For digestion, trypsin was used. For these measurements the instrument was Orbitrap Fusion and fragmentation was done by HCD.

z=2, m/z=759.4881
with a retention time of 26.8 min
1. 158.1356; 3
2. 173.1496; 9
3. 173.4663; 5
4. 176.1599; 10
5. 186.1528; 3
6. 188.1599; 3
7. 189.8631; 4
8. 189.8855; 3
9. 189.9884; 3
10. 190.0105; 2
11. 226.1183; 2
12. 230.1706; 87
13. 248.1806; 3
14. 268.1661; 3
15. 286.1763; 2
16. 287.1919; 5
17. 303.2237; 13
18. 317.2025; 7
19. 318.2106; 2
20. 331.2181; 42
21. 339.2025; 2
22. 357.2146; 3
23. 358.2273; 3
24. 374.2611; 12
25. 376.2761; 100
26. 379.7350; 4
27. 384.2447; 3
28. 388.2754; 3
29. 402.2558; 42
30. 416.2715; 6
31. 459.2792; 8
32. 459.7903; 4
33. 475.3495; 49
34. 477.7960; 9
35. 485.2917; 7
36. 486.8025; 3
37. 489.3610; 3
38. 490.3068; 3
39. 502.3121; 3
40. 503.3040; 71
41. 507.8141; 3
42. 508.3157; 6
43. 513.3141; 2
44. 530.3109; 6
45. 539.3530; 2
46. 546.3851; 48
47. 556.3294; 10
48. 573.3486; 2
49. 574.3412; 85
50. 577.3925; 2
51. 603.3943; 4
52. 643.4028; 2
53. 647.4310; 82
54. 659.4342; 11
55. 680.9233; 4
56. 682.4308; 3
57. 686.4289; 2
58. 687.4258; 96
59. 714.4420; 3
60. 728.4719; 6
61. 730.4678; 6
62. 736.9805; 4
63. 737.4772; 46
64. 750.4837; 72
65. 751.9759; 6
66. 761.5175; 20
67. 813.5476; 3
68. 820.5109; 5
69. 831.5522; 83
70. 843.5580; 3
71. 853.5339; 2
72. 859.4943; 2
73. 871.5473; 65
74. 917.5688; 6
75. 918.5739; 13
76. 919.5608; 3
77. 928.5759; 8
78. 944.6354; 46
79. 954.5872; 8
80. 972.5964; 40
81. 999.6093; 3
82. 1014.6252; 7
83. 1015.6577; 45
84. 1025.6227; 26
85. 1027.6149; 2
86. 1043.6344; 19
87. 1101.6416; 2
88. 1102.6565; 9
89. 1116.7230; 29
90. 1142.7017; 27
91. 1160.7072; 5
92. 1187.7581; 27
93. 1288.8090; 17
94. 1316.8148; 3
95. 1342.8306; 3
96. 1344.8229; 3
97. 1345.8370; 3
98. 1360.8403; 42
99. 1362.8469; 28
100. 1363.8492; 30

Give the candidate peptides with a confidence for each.
[TMT6plex]-TATALALTAVK[TMT6plex]
Chance of being right: 0.99

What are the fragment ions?
376.2761 (y1); 687.4258 (b5); 230.1706 (whole tag); 574.3412 (b4); 831.5522 (y6); 647.4310 (y4); 750.4837 (precursor-H2O^2); 503.3040 (b3); 871.5473 (b7); 475.3495 (y2); 546.3851 (y3); 944.6354 (y7); 331.2181 (b1); 402.2558 (b2); 972.5964 (b8); 1116.7230 (y9); 1187.7581 (y10); 1142.7017 (b10); 1025.6227 (b9-H2O); 1043.6344 (b9); 303.2237 (a1); 374.2611 (a2); 659.4342 (a5); 556.3294 (b4-H2O); 954.5872 (b8-H2O); 485.2917 (b3-H2O); 384.2447 (b2-H2O); 843.5580 (a7); 268.1661 (int(TAL-H2O)); 357.2146 (int(ATAL)); 813.5476 (y6-H2O); 853.5339 (b7-H2O); 286.1763 (int(TAL))

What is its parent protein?
60S ribosomal protein L7a (CHLRE_12g529651v5, A0A2K3D4Q4), residues 127 to 137.